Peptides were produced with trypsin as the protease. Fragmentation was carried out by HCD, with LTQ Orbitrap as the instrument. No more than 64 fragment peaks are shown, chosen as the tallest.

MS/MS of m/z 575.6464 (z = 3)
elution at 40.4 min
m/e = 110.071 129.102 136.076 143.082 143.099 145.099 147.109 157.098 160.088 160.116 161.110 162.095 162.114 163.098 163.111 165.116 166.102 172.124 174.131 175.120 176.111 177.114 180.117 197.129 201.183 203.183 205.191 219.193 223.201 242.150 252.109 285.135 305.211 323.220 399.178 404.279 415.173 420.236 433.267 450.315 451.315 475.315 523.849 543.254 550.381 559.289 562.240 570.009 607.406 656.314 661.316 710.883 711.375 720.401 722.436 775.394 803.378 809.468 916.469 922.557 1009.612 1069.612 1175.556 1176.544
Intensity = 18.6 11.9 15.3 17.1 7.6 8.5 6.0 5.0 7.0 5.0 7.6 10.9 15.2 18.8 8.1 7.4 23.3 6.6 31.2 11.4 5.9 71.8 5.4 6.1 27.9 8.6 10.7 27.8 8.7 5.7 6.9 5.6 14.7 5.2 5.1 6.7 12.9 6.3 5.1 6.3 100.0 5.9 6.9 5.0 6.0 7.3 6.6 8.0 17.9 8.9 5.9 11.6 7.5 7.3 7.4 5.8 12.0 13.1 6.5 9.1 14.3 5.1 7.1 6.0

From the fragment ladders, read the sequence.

Neutral mass 1723.917 Da (precursor m/z 575.6464, 3+).

Series: y; read from: C-terminus; start: water plus a proton (19.018):
y1 451.315: +432.297 = K(+304.21)
y2 550.381: +99.066 = V
y3 607.406: +57.025 = G
y4 722.436: +115.030 = D
y5 809.468: +87.032 = S
y6 922.557: +113.089 = L/I
y7 1069.612: +147.055 = F
Delta (MH+ - last y): 655.31 = residues left unassigned

b ions in order from the N-terminus, measured from a proton (1.007):
b2 143.082: +142.075 = a mass that would fit A + A
b3 242.150: +99.068 = V
b? 656.314: +414.164 = residues left unassigned
b? 803.378: +147.064 = F
b? 916.469: +113.091 = L/I
b? 1175.556: +259.087 = a mass that would fit M + Q
MH+ minus water minus the last b ion: 531.36 = a mass that would fit K(+304.21) + V

These singly charged ions give only part of the sequence: (142.075 Da)V(414.164 Da)FLSDGVK[+304.2054]. Leu and Ile weigh the same, so both are written L.

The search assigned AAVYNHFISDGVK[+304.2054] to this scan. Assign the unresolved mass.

142.075 Da is AA, whose residues add up to 142.074.
414.164 Da is YNH, whose residues add up to 414.165.
Calculated mass 1723.920 Da; observed 1723.917 Da.

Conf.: near certain, 99%
Peak labels:
y1: 451.32
immonium H: 110.07
y3: 607.41
b2: 143.08
immonium Y: 136.08
tag ion: 305.21
y5: 809.47
int. YNH: 415.17
b7: 803.38
y6: 922.56
b6: 656.31
y4: 722.44
b11: 1175.56
int. YNHF: 562.24
b8: 916.47
y2: 550.38
a7: 775.39
b3: 242.15
y7: 1069.61
int. NHF: 399.18